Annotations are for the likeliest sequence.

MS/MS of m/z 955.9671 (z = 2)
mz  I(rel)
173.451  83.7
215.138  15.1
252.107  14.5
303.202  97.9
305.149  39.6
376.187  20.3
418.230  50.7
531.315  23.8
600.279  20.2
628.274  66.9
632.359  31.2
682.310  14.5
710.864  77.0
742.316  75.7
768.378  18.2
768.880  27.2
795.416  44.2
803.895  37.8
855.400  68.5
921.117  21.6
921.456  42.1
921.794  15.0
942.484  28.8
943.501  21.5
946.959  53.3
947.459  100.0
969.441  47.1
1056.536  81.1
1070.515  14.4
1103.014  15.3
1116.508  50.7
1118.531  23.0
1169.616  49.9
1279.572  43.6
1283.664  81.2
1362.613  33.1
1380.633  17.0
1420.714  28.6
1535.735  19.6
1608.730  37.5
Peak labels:
* 303.202 = y3 +GVK
* 418.230 = y4 +D
* 531.315 = y5 +I
* 632.359 = y6 +T
* 795.416 = y7 +Y
* 942.484 = y8 +F
* 1056.536 = y9 +N
* 1169.616 = y10 +I
* 1283.664 = y11 +N
* 1420.714 = y12 +H
* 710.864 = y12^2
* 1535.735 = y13 +D
* 768.378 = y13^2
* 803.895 = y14^2 +A
* 305.149 = b2 +[+27.9949]-YI
* 376.187 = b3 +A
* 628.274 = b5 +DH
* 742.316 = b6 +N
* 855.400 = b7 +I
* 969.441 = b8 +N
* 1116.508 = b9 +F
* 1279.572 = b10 +Y
* 1380.633 = b11 +T
* 1608.730 = b13 +ID
* 1362.613 = b11-18
* 682.310 = b11-17^2
* 600.279 = a5
* 946.959 = p-18^2
* 947.459 = p-17^2
* 215.138 = int. TI
* 252.107 = int. HN
* 768.880 = y13^2+i
Rank 1: [+27.9949]-YIADHNINFYTIDGVK, probability 55%

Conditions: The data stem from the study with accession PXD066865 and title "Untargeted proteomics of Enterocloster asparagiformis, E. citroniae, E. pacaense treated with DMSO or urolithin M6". The sample: material: cell lysate; treatment: vehicle (DMSO); time: 4 h. Enzyme used for proteolysis: trypsin. Data were collected on Orbitrap Fusion.